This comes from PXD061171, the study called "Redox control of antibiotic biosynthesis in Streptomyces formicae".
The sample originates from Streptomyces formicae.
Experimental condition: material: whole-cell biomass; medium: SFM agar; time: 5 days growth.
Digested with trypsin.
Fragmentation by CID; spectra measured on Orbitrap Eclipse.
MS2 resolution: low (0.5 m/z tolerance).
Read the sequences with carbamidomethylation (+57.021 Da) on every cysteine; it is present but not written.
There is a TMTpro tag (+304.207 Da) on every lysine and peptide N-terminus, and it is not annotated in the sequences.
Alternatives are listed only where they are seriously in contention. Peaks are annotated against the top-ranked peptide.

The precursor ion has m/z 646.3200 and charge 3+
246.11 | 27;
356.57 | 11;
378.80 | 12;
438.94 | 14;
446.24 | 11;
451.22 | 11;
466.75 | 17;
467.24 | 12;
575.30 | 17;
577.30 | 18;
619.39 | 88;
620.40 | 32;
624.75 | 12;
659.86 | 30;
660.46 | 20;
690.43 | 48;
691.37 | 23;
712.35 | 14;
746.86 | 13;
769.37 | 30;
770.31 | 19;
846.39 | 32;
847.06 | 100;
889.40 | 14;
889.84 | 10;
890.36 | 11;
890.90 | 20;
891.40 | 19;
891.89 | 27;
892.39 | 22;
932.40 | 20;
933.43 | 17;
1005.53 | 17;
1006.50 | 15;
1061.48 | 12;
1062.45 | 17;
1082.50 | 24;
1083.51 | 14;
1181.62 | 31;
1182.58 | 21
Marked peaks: 246.11: y2 +AR, 446.24: y4 +AE, 575.30: y5 +E, 712.35: y6 +H, 769.37: y7 +G, 932.40: y8 +Y, 466.75: y8^2, 1061.48: y9 +E, 624.75: y10^2 +W, 577.30: b3 +ASN, 690.43: b4 +L, 438.94: b5^2 +W, 1005.53: b6 +E, 746.86: b10^2, 846.39: b12^2 +AE, 691.37: b4+i, 770.31: y7+i
Leading candidate: ASNLWEYGHEAEAR
Probability correct: 0.99
Also possible: -
Modifications: only the fixed ones
Chemical formula: C79[13C]7H126N22[15N]2O27
Theoretical neutral mass: 1935.9400 Da
Precursor mass error: -0.9 ppm
Explained intensity: 37%
Cleavages seen: 9 of 13
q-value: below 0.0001
Precursor neutral mass: 1935.938 Da